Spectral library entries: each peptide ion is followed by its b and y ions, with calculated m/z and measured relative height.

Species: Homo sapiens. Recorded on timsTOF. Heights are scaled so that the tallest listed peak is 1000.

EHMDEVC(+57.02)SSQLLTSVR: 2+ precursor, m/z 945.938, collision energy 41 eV
<pre>
462.267 -- 1000 <y4>
575.351 -- 321 <y5>
741.287 -- 292 <b6>
903.526 -- 377 <y8>
1150.589 -- 670 <y10>
1378.699 -- 425 <y12>
1624.767 -- 500 <y14>
</pre>

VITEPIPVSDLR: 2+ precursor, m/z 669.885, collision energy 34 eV
<pre>
213.160 -- 793 <b2>
288.203 -- 556 <y2>
314.207 -- 164 <b3>
403.230 -- 471 <y3>
443.250 -- 862 <b4>
490.262 -- 418 <y4>
540.303 -- 333 <b5>
653.387 -- 550 <b6>
686.383 -- 1000 <y6>
799.467 -- 275 <y7>
896.520 -- 656 <y8>
936.540 -- 333 <b9>
1025.563 -- 275 <y9>
1126.610 -- 286 <y10>
</pre>

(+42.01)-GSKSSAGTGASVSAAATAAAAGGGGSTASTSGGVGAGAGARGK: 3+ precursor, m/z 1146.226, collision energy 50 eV
<pre>
344.198 -- 444 <y8(2+)>
617.289 -- 808 <b7>
717.347 -- 437 <b17(2+)>
1145.602 -- 274 <y14>
1410.695 -- 1000 <y36(2+)>
1411.163 -- 741 <b36(2+)>
1539.222 -- 519 <b40(2+)>
</pre>